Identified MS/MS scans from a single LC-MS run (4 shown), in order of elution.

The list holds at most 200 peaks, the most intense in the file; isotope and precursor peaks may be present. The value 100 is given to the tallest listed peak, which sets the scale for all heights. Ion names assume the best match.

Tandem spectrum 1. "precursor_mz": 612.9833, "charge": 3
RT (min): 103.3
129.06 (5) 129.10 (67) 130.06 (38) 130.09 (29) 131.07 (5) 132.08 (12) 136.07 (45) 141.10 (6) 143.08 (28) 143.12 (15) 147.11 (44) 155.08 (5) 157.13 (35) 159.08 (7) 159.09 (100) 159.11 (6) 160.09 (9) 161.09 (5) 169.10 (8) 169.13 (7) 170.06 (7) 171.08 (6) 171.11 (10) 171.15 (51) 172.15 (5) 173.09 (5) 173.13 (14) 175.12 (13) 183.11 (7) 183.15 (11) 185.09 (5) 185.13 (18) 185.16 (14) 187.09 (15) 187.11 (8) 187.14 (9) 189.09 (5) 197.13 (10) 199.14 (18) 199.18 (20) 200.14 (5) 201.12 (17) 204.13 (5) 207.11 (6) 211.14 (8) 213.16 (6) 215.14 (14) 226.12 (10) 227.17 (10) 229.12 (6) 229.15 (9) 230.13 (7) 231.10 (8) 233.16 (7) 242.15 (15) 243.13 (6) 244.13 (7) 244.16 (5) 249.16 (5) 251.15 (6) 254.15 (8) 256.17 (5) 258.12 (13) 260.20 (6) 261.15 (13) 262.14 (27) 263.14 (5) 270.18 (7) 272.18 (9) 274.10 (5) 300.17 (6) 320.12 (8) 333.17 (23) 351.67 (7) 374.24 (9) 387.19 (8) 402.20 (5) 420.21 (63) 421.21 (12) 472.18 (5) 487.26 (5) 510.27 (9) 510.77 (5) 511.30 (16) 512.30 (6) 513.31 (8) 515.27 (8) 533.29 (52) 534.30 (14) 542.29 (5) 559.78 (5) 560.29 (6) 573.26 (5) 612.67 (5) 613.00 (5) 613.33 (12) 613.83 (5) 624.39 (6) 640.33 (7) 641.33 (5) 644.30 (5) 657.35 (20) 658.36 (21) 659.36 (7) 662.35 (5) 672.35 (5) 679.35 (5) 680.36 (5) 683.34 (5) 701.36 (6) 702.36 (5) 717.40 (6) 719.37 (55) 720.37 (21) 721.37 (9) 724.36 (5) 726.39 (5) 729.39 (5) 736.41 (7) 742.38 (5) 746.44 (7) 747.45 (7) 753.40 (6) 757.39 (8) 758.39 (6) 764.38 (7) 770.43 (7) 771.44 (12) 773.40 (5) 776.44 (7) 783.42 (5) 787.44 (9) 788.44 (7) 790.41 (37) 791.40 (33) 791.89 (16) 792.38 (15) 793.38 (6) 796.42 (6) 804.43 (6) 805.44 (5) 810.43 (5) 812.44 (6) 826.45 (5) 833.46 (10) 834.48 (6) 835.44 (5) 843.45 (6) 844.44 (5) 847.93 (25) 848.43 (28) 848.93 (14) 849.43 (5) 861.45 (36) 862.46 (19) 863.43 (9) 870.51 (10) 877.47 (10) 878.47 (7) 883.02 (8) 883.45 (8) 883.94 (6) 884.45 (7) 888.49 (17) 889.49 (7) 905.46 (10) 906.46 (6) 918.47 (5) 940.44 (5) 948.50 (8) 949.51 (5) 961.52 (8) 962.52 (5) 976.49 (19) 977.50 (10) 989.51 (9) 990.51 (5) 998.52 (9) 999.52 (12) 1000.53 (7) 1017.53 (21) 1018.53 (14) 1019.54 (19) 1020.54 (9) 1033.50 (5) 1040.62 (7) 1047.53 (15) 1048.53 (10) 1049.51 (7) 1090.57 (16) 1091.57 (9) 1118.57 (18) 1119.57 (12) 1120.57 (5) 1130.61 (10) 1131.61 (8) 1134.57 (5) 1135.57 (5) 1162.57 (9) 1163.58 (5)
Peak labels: 129.10 y1-H2O+ | 171.15 a2+ | 136.07 immonium Y | 147.11 y1+ | 130.09 y1-NH3+ | 1017.53 y9+ | 199.14 b2+ | 888.49 y8+ | 511.30 y5+ | 1018.53 y9+ 13C | 261.15 y3+ | 999.52 y9-H2O+ | 1130.61 y10+ | 374.24 y4+ | 787.44 y7+ | 187.11 y2-NH3+ | 1131.61 y10+ 13C | 244.13 y3-NH3+ | 889.49 y8+ 13C | 1000.53 y9-H2O+ 13C | 1049.51 b10+ | 788.44 y7+ 13C | 512.30 y5+ 13C | 172.15 a2+ 13C | 204.13 y2+ | 918.47 p++
ID: VVSTDGFIETYIHLGGK selected as M+1
Confidence in the match: fairly confident
Mods: none | Chemical formula: C84H130N20O26 | Matched intensity: 19% | Precursor neutral mass: 1835.928 Da (M+1 peak)

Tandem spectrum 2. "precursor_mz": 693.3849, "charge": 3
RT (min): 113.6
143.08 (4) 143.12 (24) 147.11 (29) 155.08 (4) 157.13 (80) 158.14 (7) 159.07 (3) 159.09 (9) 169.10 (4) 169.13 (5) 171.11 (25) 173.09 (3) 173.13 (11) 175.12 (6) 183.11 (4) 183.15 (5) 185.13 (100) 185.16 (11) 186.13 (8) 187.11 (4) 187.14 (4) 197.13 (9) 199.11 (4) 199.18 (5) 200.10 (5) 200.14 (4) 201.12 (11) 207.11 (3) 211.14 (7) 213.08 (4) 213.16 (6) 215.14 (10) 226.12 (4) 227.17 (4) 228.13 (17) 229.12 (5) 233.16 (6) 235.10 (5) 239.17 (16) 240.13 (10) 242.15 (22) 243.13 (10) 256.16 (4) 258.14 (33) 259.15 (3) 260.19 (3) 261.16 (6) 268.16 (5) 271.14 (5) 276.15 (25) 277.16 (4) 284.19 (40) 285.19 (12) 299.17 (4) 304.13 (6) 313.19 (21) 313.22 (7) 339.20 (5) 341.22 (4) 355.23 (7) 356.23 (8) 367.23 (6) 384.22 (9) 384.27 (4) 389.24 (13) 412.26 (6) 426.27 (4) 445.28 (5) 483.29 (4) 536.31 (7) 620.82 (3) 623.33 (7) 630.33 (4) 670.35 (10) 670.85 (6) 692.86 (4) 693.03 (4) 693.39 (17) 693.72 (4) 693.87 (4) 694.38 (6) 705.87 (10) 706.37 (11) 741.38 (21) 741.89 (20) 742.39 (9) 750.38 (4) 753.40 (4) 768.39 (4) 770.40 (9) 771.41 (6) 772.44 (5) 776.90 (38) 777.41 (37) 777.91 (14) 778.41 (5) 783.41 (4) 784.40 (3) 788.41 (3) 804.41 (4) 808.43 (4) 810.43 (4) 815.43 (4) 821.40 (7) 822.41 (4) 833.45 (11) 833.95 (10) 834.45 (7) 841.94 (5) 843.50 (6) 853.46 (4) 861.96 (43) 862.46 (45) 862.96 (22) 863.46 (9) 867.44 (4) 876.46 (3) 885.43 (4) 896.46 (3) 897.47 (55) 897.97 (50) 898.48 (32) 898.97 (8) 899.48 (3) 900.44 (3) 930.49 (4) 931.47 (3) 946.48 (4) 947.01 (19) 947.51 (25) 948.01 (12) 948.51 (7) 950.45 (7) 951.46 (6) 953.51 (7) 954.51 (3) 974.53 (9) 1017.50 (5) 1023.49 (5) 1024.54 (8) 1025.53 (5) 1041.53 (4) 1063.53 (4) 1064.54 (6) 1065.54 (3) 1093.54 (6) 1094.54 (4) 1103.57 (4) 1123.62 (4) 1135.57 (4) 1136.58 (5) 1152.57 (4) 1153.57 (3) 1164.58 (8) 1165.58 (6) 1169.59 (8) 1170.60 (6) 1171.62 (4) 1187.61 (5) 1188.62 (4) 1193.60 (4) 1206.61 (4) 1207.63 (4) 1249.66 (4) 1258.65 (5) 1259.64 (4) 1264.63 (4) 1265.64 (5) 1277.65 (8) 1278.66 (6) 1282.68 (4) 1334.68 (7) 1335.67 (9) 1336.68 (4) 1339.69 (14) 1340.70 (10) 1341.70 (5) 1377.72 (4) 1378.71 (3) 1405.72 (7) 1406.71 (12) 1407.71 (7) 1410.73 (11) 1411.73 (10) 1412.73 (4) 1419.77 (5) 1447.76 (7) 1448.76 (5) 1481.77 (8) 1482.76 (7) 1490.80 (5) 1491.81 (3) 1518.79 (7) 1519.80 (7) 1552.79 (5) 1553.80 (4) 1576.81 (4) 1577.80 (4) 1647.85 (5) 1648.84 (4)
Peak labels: 185.13 b2+ | 157.13 a2+ | 897.47 y17++ | 897.97 y17++ 13C | 862.46 y16++ 13C | 861.96 y16++ | 284.19 b3+ | 776.90 y14++ | 777.41 y14++ 13C | 258.14 y2-H2O+ | 898.48 y17++ 13C2 | 147.11 y1+ | 276.15 y2+ | 171.11 VA internal | 947.51 y18++ 13C | 143.12 VA-CO internal | 862.96 y16++ 13C2 | 242.15 IQ internal | 313.19 AGLA internal | 741.38 y13++ | 741.89 y13++ 13C | 947.01 y18++ | 228.13 VAG internal | 1339.69 y11+ | 777.91 y14++ 13C2 | 389.24 y3+ | 948.01 y18++ 13C2 | 1410.73 y12+ | 833.45 y15++ | 706.37 y12++ 13C | 185.16 LV-CO internal | 833.95 y15++ 13C | 1340.70 y11+ 13C | 1411.73 y12+ 13C | 670.35 y11++ | 243.13 IE internal | 705.87 y12++ | 215.14 IE-CO internal | 770.40 y6+ | 863.46 y16++ 13C3 | 742.39 y13++ 13C2 | 1481.77 y13+ | 1169.59 y9+ | 898.97 y17++ 13C3 | 186.13 b2+ 13C | 623.33 y5+ | 355.23 b4+ | 158.14 a2+ 13C | 948.51 y18++ 13C3 | 834.45 y15++ 13C2 | 536.31 y4+ | 1482.76 y13+ 13C | 213.16 LV internal | 1170.60 y9+ 13C | 771.41 y6+ 13C | 670.85 y11++ 13C | 261.16 FI internal | 412.26 b5+ | 233.16 FI-CO internal | 778.41 y14++ 13C3 | 200.10 AAG internal | 271.14 AAAG internal | 235.10 FS internal | 1265.64 y10-NH3+ | 1552.79 y14+ | 1341.70 y11+ 13C2 | 1553.80 y14+ 13C | 341.22 LVAG internal | 299.17 GIQ internal | 885.43 y7+ | 1041.53 y8+ | 1152.57 y9-NH3+ | 256.16 LAA internal | 1282.68 y10+ | 768.39 y14-NH3++ | 277.16 y2+ 13C | 143.08 AA internal | 1412.73 y12+ 13C2 | 207.11 FS-CO internal | 259.15 y2-H2O+ 13C | 1153.57 y9-NH3+ 13C
ID: ALVAGLAAAGIQRDFSFIEK selected as M+1
Confidence in the match: confident
Mods: none | Chemical formula: C95H153N25O27 | Matched intensity: 66% | Precursor neutral mass: 2077.133 Da (M+1 peak)

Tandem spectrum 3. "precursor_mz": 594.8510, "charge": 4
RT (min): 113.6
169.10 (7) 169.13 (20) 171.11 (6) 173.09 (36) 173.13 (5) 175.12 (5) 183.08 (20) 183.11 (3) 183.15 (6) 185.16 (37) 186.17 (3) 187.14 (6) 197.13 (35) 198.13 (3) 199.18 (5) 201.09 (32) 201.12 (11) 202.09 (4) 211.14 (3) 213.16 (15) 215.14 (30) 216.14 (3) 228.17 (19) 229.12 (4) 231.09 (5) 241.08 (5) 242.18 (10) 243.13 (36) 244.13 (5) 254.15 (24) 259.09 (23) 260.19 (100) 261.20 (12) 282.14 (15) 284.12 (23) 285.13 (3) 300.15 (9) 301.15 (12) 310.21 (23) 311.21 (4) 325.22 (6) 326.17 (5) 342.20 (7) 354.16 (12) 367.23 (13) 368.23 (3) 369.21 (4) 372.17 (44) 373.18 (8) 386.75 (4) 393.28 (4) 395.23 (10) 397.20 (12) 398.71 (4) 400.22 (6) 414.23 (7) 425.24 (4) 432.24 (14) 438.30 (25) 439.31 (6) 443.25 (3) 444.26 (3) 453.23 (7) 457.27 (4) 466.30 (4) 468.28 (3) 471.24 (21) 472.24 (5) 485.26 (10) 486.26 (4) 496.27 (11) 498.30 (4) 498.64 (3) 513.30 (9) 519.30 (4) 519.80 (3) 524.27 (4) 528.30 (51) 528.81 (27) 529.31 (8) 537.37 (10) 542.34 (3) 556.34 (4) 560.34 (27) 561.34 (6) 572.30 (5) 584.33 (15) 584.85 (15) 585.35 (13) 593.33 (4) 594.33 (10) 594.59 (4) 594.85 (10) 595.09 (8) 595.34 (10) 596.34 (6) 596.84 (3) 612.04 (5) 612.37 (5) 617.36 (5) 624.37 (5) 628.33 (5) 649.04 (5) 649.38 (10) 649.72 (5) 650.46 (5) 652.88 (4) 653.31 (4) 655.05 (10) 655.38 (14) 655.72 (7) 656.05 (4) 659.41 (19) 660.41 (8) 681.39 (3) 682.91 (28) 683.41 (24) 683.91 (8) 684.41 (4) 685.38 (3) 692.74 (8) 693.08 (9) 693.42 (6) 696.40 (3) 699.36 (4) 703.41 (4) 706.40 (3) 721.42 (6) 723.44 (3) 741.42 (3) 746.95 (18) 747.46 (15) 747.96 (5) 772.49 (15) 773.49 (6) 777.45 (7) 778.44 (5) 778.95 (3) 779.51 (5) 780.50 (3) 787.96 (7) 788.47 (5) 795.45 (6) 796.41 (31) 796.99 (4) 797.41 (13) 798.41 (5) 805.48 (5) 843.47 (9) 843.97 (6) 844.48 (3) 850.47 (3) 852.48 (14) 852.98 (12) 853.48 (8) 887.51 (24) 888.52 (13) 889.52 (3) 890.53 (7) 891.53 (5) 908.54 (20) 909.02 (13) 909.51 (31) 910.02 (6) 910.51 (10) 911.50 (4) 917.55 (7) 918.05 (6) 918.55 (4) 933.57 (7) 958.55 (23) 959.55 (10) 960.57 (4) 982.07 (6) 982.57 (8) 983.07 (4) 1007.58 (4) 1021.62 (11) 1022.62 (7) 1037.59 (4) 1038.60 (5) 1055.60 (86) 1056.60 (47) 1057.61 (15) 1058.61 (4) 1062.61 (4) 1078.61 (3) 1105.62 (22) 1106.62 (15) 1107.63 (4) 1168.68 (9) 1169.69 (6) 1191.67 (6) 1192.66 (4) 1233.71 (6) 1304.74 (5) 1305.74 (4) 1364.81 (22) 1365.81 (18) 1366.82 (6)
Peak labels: 260.19 y2+ | 1055.60 y10+ | 528.30 y10++ | 1056.60 y10+ 13C | 372.17 IEE internal | 185.16 VI-CO internal | 243.13 IE internal | 173.09 a2+ | 197.13 PV internal | 201.09 b2+ | 215.14 IE-CO internal | 682.91 y13++ | 528.81 y10++ 13C | 560.34 y5+ | 438.30 IVKP internal | 683.41 y13++ 13C | 887.51 y8+ | 259.09 EE internal | 958.55 y9+ | 310.21 PVL internal | 284.12 PAD internal | 1364.81 y13+ | 471.24 VIEE internal | 183.08 b2-H2O+ | 169.13 PV-CO internal | 908.54 y17-H2O++ | 228.17 VK internal | 659.41 y6+ | 746.95 y14++ | 1365.81 y13+ 13C | 772.49 y7+ | 213.16 VI internal | 584.85 y11++ | 1057.61 y10+ 13C2 | 282.14 b3-H2O+ | 747.46 y14++ 13C | 655.38 y18+++ 13C | 432.24 y4+ | 888.52 y8+ 13C | 585.35 y11++ 13C | 261.20 y2+ 13C | 397.20 LPAD internal | 354.16 IEE-H2O internal | 301.15 KGD internal | 496.27 PADLV internal | 201.12 DL-CO internal | 655.05 y18+++ | 485.26 IEEI internal | 959.55 y9+ 13C | 242.18 y2-H2O+ | 395.23 b4-H2O+ | 693.08 y19+++ 13C | 300.15 b3+ | 1168.68 y11+ | 982.57 y18++ 13C | 373.18 IEE internal 13C | 529.31 y10++ 13C2 | 660.41 y6+ 13C | 683.91 y13++ 13C2 | 692.74 y19+++ | 342.20 VIE internal | 414.23 y4-H2O+ | 917.55 y17++ | 655.72 y18+++ 13C2 | 169.10 PA internal | 773.49 y7+ 13C | 918.05 y17++ 13C | 439.31 IVKP internal 13C | 982.07 y18++ | 183.15 LP-CO internal | 561.34 y5+ 13C | 1366.82 y13+ 13C2 | 1169.69 y11+ 13C | 171.11 AV internal | 325.22 VKP internal | 400.22 VKGD internal | 612.37 y17+++ 13C | 472.24 VIEE internal 13C | 244.13 IE internal 13C | 241.08 EE-H2O internal | 231.09 EE-CO internal | 624.37 PADLVK internal | 612.04 y17+++ | 747.96 y14++ 13C2 | 1038.60 y19++ | 229.12 DL internal | 524.27 b5-H2O+ | 1037.59 y10-H2O+ | 486.26 IEEI internal 13C | 653.31 b6-H2O+ | 983.07 y18++ 13C2 | 519.30 y10-H2O++ | 311.21 PVL internal 13C | 386.75 y7++ | 918.55 y17++ 13C2 | 684.41 y13++ 13C3 | 498.30 y14+++ | 1058.61 y10+ 13C3 | 656.05 y18+++ 13C3 | 202.09 b2+ 13C | 498.64 y14+++ 13C | 186.17 VI-CO internal 13C | 850.47 b16-NH3++ | 211.14 LP internal | 285.13 PAD internal 13C | 444.26 y8++ | 519.80 y10-H2O++ 13C | 198.13 PV internal 13C | 216.14 IE-CO internal 13C | 889.52 y8+ 13C2
ID: EAVIEEIVKPVLPADLVKGDIK selected as M+1
Confidence in the match: confident
Mods: none | Chemical formula: C109H187N25O33 | Matched intensity: 71% | Precursor neutral mass: 2375.375 Da (M+1 peak)

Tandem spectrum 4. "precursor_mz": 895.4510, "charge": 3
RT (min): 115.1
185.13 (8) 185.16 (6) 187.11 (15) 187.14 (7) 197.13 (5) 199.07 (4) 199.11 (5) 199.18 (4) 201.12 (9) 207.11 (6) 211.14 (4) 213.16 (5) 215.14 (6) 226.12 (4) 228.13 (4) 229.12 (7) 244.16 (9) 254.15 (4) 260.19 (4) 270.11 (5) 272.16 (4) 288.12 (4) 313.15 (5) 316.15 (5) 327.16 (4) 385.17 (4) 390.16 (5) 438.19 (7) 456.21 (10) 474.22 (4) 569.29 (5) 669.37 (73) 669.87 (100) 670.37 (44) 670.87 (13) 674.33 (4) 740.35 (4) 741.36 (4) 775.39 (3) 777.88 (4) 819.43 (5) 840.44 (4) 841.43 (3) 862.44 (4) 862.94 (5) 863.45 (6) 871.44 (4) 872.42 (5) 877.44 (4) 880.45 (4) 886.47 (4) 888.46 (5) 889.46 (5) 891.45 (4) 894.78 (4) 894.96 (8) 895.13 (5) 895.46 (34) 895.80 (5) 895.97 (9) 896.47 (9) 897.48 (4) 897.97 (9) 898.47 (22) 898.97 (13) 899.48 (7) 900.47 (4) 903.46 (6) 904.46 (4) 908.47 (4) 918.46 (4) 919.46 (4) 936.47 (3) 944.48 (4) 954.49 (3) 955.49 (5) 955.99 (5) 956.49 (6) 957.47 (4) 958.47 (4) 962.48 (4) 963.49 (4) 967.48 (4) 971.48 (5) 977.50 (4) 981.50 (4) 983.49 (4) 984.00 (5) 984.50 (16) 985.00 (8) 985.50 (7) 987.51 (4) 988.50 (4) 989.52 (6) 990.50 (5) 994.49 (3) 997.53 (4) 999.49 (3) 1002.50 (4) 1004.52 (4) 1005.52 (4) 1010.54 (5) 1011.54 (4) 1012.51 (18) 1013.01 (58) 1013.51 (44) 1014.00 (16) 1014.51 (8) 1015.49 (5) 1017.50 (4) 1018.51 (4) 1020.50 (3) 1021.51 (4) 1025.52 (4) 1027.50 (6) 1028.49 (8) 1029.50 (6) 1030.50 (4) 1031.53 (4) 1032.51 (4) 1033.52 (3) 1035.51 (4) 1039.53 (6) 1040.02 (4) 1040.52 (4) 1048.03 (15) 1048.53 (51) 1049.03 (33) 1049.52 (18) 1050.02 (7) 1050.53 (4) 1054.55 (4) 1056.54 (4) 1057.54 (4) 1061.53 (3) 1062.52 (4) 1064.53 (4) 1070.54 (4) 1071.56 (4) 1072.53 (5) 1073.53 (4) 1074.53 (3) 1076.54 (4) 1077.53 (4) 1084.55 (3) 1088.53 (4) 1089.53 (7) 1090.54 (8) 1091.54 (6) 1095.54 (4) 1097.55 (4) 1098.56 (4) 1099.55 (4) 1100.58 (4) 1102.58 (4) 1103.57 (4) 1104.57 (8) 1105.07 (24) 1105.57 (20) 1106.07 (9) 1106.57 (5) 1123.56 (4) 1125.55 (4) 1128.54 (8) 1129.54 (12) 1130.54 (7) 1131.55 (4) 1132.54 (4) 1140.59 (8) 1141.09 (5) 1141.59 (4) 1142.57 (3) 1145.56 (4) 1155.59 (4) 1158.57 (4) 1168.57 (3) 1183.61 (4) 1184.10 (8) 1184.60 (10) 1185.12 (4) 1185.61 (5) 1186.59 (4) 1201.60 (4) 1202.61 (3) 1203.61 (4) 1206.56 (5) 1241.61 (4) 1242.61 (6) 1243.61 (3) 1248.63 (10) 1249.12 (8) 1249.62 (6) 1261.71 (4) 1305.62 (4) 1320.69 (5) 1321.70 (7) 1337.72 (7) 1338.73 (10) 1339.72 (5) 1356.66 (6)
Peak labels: 669.87 y12++ 13C | 669.37 y12++ | 1013.01 y20++ 13C | 1048.53 y21++ 13C | 670.37 y12++ 13C2 | 1013.51 y20++ 13C2 | 1049.03 y21++ 13C2 | 1105.07 y22++ 13C | 898.47 y17++ 13C | 1105.57 y22++ 13C2 | 1012.51 y20++ | 1049.52 y21++ 13C3 | 1014.00 y20++ 13C3 | 984.50 y19++ 13C | 1048.03 y21++ | 187.11 b2+ | 670.87 y12++ 13C3 | 898.97 y17++ 13C2 | 1184.60 y24++ 13C2 | 1338.73 y12+ 13C | 456.21 b5-H2O+ | 897.97 y17++ | 1106.07 y22++ 13C3 | 1184.10 y24++ 13C | 1104.57 y22++ | 985.00 y19++ 13C2 | 1337.72 y12+ | 985.50 y19++ 13C3 | 899.48 y17++ 13C3 | 1321.70 y12-NH3+ 13C | 956.49 y18++ 13C2 | 1320.69 y12-NH3+ | 889.46 y17-NH3++ | 316.15 b3+ | 270.11 ESA-H2O internal | 955.99 y18++ 13C | 955.49 y18++ | 569.29 b6-H2O+ | 984.00 y19++ | 288.12 ESA internal | 1070.54 b23++ | 1185.12 y24++ 13C3 | 1183.61 y24++ | 385.17 b4-H2O+ | 254.15 SAL-H2O internal | 474.22 b5+ | 272.16 SAL internal | 1061.53 b23-H2O++
ID: SVESALAGGDASALDPSTRALLGYFRG selected as M+3
Confidence in the match: fairly confident
Mods: none | Chemical formula: C116H185N33O40 | Matched intensity: 51% | Precursor neutral mass: 2683.331 Da (M+3 peak)

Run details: Cleaved with trypsin. Instrument: Q Exactive Plus; fragmentation: HCD.